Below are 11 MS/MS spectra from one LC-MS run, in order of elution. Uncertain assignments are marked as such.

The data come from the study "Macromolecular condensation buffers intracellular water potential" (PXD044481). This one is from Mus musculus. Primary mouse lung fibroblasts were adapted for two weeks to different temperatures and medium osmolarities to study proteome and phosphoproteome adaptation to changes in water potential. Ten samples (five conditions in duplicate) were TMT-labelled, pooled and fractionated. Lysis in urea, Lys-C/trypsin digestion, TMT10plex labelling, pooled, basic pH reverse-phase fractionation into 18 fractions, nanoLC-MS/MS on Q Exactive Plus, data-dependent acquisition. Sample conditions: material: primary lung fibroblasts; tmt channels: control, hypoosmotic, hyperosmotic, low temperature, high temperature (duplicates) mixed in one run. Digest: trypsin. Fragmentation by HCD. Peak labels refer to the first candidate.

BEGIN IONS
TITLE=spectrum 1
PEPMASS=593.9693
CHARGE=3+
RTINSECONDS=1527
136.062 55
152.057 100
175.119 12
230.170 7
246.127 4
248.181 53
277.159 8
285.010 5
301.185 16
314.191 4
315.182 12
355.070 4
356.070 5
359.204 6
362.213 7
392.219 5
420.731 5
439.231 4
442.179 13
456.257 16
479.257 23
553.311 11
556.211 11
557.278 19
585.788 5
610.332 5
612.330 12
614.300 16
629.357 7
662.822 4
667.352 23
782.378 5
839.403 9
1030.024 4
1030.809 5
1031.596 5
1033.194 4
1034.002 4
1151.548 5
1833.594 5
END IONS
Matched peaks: y1 175.119 | intact tag 230.170 | y5²⁺ 277.159 | b4²⁺ 315.182 | y3 359.204 | b6²⁺ 392.219 | b7²⁺ 420.731 | y4-NH3 439.231 | y4 456.257 | y5 553.311 | b10²⁺ 557.278 | b11²⁺ 585.788 | y6 610.332 | b4-NH3 612.330 | b12²⁺ 614.300 | b4 629.357 | b13²⁺ 662.822 | y7 667.352 | y8 782.378 | y9 839.403 | y13 1151.548
Call: [+229.1629]-RGGEPGGTGDGGPPPSR
Confidence: 0.99
PTMs: a TMT 6/10/11-plex tag on the N-terminus
Elemental formula: C70[13C]4H119N24[15N]O26
Backbone bonds with an ion: 11 of 16
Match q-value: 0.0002
Species: Mus musculus
Order not shown by the fragments: R1-E4, P5-G6, P15-S16

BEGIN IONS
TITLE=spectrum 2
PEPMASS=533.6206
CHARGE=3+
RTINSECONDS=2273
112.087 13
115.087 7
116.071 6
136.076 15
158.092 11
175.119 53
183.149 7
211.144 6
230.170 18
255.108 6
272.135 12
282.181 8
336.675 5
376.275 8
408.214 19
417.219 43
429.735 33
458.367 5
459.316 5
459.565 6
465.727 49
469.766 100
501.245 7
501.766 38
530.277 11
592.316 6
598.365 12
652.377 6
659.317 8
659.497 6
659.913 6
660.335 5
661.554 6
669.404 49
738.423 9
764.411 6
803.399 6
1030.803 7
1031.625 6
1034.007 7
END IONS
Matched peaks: Imm-R-NH3 112.087 | y1-NH3 158.092 | y1 175.119 | intact tag 230.170 | y2-NH3 272.135 | API internal 282.181 | b5²⁺ 408.214 | b6²⁺ 465.727 | b7²⁺ 501.245 | b3 530.277 | y5 598.365 | y6-NH3 652.377 | b4 659.317 | y6 669.404
Call: [+229.1629]-DGQERDAPIVNR
Confidence: 0.99
PTMs: a TMT 6/10/11-plex tag on the N-terminus
Elemental formula: C63[13C]4H112N21[15N]O23
Backbone bonds with an ion: 6 of 11
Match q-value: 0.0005
Species: Mus musculus
Order not shown by the fragments: D1-Q3, P8-N11

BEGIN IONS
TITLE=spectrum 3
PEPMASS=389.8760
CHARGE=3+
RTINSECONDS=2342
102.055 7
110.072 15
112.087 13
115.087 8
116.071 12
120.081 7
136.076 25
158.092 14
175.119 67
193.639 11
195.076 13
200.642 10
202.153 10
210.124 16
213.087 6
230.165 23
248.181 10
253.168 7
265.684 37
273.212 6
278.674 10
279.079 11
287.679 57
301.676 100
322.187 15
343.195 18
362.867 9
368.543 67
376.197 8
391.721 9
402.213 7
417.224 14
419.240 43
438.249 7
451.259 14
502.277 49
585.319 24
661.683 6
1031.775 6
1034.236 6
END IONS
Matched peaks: Imm-R-NH3 112.087 | Imm-F 120.081 | y1-NH3 158.092 | y1 175.119 | b1²⁺ 193.639 | y3²⁺ 210.124 | b3²⁺ 301.676 | y2 322.187 | precursor-CH4SO³⁺ 368.543 | y3-NH3 402.213 | y3 419.240 | y4-CH4SO 502.277 | b3-NH3 585.319
Call: [+229.1629]-RTDM[+15.9949]PFR
Confidence: 0.99
PTMs: a TMT 6/10/11-plex tag on the N-terminus and oxidation on M4
Elemental formula: C47[13C]4H83N14[15N]O14S
Backbone bonds with an ion: 5 of 6
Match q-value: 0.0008
Species: Mus musculus
Order not shown by the fragments: T2-D3

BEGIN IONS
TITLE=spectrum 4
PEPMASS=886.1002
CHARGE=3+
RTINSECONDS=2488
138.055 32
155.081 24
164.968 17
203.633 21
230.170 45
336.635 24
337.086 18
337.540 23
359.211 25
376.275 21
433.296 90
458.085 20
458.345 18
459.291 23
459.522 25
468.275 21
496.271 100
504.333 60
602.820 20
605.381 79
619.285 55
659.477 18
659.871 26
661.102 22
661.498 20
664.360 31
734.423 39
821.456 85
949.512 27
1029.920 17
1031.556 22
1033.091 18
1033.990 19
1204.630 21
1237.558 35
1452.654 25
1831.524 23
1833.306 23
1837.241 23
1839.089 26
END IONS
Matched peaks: GP internal 155.081 | intact tag 230.170 | b1 359.211 | y1 376.275 | y2 433.296 | a2 468.275 | b2 496.271 | y3 504.333 | y10²⁺ 602.820 | y4 605.381 | b11²⁺ 619.285 | b4 664.360 | y5 734.423 | y6 821.456 | y7 949.512 | y10 1204.630 | b11 1237.558 | b14 1452.654
Call: [+229.1629]-EHPAGGASGEDASGPGTQSETAGK[+229.1629]
Confidence: 0.99
PTMs: a TMT 6/10/11-plex tag on the N-terminus and a TMT 6/10/11-plex tag on K24
Elemental formula: C103[13C]8H176N30[15N]2O43
Backbone bonds with an ion: 12 of 23
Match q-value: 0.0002
Species: Mus musculus
Order not shown by the fragments: P3-A4, G5-D11, A12-G14, P15-T17

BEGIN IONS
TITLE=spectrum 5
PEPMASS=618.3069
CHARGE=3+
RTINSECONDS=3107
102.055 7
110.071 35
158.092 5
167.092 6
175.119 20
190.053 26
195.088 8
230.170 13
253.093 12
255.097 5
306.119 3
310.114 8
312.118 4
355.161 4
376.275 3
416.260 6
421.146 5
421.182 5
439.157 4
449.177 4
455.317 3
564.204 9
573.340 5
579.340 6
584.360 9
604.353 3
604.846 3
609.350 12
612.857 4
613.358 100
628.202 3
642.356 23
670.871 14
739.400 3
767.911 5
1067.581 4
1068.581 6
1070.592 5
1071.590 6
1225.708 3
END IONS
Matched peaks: Imm-E 102.055 | Imm-H 110.071 | y1-NH3 158.092 | GH-CO internal 167.092 | y1 175.119 | b1 190.053 | GH internal 195.088 | intact tag 230.170 | HD internal 253.093 | b2-CH4SO 255.097 | GHD internal 310.114 | b3-CH4SO 312.118 | PEQ internal 355.161 | y3 416.260 | EGHD internal 439.157 | b4-CH4SO 449.177 | PK[+229.1629] internal 455.317 | b5-CH4SO 564.204 | PK[+229.1629]E internal 584.360 | y8-H2O²⁺ 604.353 | y8-NH3²⁺ 604.846 | y8²⁺ 613.358 | b5 628.202 | y5 642.356 | y9²⁺ 670.871 | y10²⁺ 739.400 | y11²⁺ 767.911 | y8 1225.708
Call: [+42.0106]-M[+15.9949]EGHDPK[+229.1629]EPEQLR
Confidence: 0.99
PTMs: acetylation on the N-terminus, oxidation on M1 and a TMT 6/10/11-plex tag on K7
Elemental formula: C75[13C]4H126N21[15N]O27S
Backbone bonds with an ion: 8 of 12
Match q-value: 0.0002
Species: Mus musculus
Order not shown by the fragments: P6-E8, P9-E10, Q11-L12

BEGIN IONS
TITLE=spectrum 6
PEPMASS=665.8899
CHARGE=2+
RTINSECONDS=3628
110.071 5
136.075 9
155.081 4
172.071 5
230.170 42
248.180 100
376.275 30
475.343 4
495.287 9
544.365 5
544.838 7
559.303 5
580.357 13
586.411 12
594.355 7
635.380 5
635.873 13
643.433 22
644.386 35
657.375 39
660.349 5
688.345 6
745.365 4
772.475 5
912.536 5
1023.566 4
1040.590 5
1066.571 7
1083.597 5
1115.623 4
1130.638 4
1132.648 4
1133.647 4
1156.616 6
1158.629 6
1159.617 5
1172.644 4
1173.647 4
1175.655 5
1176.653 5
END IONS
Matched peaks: intact tag 230.170 | y1 376.275 | b4 559.303 | y3 586.411 | y4 643.433 | precursor-NH3²⁺ 657.375 | a5 660.349 | b5 688.345 | b6 745.365 | y5 772.475
Call: [+229.1629]-GQSGEGPLK[+229.1629]
Confidence: 0.55
Close rivals: [+229.1629]-GQSGEPGLK[+229.1629] (0.20); another sequence or form (0.25)

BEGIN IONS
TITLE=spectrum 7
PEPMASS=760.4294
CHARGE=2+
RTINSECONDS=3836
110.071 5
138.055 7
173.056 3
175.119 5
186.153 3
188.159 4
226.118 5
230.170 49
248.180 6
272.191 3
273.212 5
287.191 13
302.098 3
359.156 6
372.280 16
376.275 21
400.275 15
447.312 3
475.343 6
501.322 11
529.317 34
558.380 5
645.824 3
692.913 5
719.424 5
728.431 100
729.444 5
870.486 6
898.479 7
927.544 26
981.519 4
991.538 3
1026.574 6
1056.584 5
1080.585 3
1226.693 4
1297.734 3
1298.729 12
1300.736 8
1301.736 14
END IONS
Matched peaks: intact tag 230.170 | b1 287.191 | a2 372.280 | y1 376.275 | b2 400.275 | y2 475.343 | a3 501.322 | b3 529.317 | y3-CH4SO 558.380 | precursor-CH4SO²⁺ 728.431 | y5-CH4SO 729.444 | a7 870.486 | b7 898.479 | y7-CH4SO 927.544 | b8-CH4SO 981.519 | y7 991.538 | y8-CH4SO 1056.584 | b9-CH4SO 1080.585
Call: [+229.1629]-GIEPTGNM[+15.9949]VK[+229.1629]
Confidence: 0.99
PTMs: a TMT 6/10/11-plex tag on the N-terminus, oxidation on M8 and a TMT 6/10/11-plex tag on K10
Elemental formula: C60[13C]8H116N14[15N]2O20S
Backbone bonds with an ion: 6 of 9
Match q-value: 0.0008
Order not shown by the fragments: P4-N7

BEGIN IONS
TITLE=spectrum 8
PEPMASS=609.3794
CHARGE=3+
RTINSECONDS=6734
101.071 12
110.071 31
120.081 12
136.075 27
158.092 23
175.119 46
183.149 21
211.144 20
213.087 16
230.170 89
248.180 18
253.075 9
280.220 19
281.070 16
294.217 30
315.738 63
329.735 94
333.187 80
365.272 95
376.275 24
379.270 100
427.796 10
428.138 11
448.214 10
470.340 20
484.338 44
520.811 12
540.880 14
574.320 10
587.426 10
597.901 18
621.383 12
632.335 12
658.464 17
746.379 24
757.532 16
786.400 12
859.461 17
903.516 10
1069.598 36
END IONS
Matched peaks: y1-NH3 158.092 | y1 175.119 | PL-CO internal 183.149 | PL internal 211.144 | intact tag 230.170 | b1²⁺ 294.217 | b2²⁺ 329.735 | y3 333.187 | b3²⁺ 379.270 | b4²⁺ 427.796 | y4 448.214 | b5²⁺ 484.338 | b6²⁺ 540.880 | b1 587.426 | b7²⁺ 597.901 | y6 632.335 | b2 658.464 | y7 746.379 | b3 757.532 | y8 859.461 | y10 1069.598
Call: [+229.1629]-K[+229.1629]AVPLINAIDTGR
Confidence: 0.99
PTMs: a TMT 6/10/11-plex tag on the N-terminus and a TMT 6/10/11-plex tag on K1
Elemental formula: C76[13C]8H146N20[15N]2O22
Backbone bonds with an ion: 10 of 12
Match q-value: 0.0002
Species: Mus musculus
Order not shown by the fragments: A8-I9, T11-G12

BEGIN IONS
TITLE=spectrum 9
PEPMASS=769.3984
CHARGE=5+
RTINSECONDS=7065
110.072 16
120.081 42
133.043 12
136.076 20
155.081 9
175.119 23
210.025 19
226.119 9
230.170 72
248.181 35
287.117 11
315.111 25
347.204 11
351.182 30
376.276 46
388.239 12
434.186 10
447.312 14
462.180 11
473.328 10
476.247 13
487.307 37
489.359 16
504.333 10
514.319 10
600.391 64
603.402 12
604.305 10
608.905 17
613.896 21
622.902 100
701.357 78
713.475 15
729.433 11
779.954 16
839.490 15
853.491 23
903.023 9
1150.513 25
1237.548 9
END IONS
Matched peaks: Imm-F 120.081 | Imm-C(cam) 133.043 | PG internal 155.081 | y1 175.119 | PQ internal 226.119 | intact tag 230.170 | PGC[+57.0215] internal 315.111 | y3 347.204 | y6²⁺ 351.182 | b2 388.239 | PGC[+57.0215]F internal 462.180 | y4 476.247 | b3 487.307 | b4 600.391 | y5 604.305 | b8-H2O²⁺ 613.896 | b8²⁺ 622.902 | y6 701.357 | b5 713.475 | b11²⁺ 779.954 | b12²⁺ 853.491 | b13²⁺ 903.023 | y10 1150.513 | y11 1237.548
Call: [+229.1629]-SAVLISSK[+229.1629]PGC[+57.0215]FVAGADINM[+15.9949]LSSC[+57.0215]TTPQEATR
Confidence: 0.90
PTMs: a TMT 6/10/11-plex tag on the N-terminus, a TMT 6/10/11-plex tag on K8, carbamidomethylation on C11, oxidation on M20 and carbamidomethylation on C24
Elemental formula: C157[13C]8H274N42[15N]2O54S3
Backbone bonds with an ion: 15 of 31
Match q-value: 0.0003
Species: Mus musculus
Order not shown by the fragments: S1-A2, S6-K8, P9-C11, A14-L21, S23-T26, A30-T31

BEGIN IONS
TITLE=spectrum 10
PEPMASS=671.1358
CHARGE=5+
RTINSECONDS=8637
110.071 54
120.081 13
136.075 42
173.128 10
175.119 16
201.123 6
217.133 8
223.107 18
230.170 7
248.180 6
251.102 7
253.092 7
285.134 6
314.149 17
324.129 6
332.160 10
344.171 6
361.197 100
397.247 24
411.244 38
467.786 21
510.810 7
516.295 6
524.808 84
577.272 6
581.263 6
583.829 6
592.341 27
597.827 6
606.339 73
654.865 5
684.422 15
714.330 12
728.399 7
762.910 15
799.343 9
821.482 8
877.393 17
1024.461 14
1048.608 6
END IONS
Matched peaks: Imm-H 110.071 | Imm-F 120.081 | Imm-Y 136.075 | SI-CO internal 173.128 | y1 175.119 | SI internal 201.123 | SY-CO internal 223.107 | intact tag 230.170 | SY internal 251.102 | DH internal 253.092 | HF internal 285.134 | PFS-H2O internal 314.149 | ADH internal 324.129 | PFS internal 332.160 | y2-NH3 344.171 | y2 361.197 | b5²⁺ 411.244 | b6²⁺ 467.786 | b7-NH3²⁺ 516.295 | b7²⁺ 524.808 | y4 577.272 | y8²⁺ 581.263 | b8-NH3²⁺ 597.827 | b8²⁺ 606.339 | b9²⁺ 654.865 | b4 684.422 | y5 714.330 | b10²⁺ 728.399 | b11-H2O²⁺ 762.910 | y12²⁺ 799.343 | b5 821.482 | y6 877.393 | y7 1024.461 | b7 1048.608
Call: [+229.1629]-VIQNHLNYPFSIVSYADHFYHTDWR
Confidence: 0.99
PTMs: a TMT 6/10/11-plex tag on the N-terminus
Elemental formula: C155[13C]4H220N39[15N]O41
Backbone bonds with an ion: 15 of 24
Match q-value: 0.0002
Order not shown by the fragments: V1-N4, S11-V13, S14-D17, T22-D23

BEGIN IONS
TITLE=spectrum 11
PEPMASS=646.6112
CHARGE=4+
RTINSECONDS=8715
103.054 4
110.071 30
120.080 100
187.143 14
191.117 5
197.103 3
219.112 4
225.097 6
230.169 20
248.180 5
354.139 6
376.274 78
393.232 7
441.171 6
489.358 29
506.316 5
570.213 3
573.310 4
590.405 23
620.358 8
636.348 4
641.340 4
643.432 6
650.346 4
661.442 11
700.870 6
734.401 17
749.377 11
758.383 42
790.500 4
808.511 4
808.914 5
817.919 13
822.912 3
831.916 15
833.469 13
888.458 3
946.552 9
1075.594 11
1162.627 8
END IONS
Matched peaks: Imm-H 110.071 | Imm-F 120.080 | FA-CO internal 191.117 | SH-CO internal 197.103 | FA internal 219.112 | SH internal 225.097 | intact tag 230.169 | ESH internal 354.139 | y1 376.274 | b1 393.232 | SHTD internal 441.171 | y2 489.358 | b2 506.316 | y3 590.405 | b3 620.358 | b9-H2O²⁺ 641.340 | y4-H2O 643.432 | b9²⁺ 650.346 | y4 661.442 | b10²⁺ 700.870 | b4 734.401 | b11-H2O²⁺ 749.377 | b11²⁺ 758.383 | y5-H2O 790.500 | y5 808.511 | b12-H2O²⁺ 822.912 | b12²⁺ 831.916 | b5 833.469 | b13²⁺ 888.458 | b6 946.552 | b7 1075.594 | b8 1162.627
Call: [+229.1629]-YLNNVIESHTDFIFATIK[+229.1629]
Confidence: 0.99
PTMs: a TMT 6/10/11-plex tag on the N-terminus and a TMT 6/10/11-plex tag on K18
Elemental formula: C115[13C]8H189N25[15N]2O33
Backbone bonds with an ion: 17 of 17
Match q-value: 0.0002
Species: Mus musculus
Order not shown by the fragments: none